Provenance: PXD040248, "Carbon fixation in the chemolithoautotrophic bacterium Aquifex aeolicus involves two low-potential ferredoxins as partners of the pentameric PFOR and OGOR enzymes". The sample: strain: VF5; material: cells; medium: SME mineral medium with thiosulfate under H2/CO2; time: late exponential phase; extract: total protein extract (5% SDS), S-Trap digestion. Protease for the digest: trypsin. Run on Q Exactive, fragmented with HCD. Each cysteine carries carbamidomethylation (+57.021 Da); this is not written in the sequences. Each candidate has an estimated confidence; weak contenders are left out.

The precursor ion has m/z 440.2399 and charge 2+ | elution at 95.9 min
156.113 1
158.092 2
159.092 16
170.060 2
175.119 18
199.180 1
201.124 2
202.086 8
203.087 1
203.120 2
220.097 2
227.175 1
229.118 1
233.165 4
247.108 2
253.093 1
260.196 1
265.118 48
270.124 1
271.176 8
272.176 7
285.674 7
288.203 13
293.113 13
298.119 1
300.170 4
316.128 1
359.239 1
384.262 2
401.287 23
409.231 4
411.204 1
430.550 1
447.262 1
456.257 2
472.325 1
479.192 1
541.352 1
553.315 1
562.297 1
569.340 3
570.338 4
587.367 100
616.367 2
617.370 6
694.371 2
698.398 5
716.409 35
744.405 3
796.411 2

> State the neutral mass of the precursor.
878.465 Da, which is the difference m/z − 1.00728 multiplied by 2.

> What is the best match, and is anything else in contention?
YENGKLR
Match confidence: fairly high
Lower-ranked matches: n/a

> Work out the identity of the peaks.
y1-17	158.092
y1	175.119
a2	265.118
y2-17	271.176
y5-17^2+	285.674
y2	288.203
b2	293.113
y5-17	570.338
y5	587.367
y6-18	698.398
y6	716.409

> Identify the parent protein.
Polysaccharide biosynthesis protein (otnA, O66794), residues 297 to 303.

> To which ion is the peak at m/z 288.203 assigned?
The ion observed at m/z 288.203 is y2. It represents the last 2 residues (LR), charge 1+.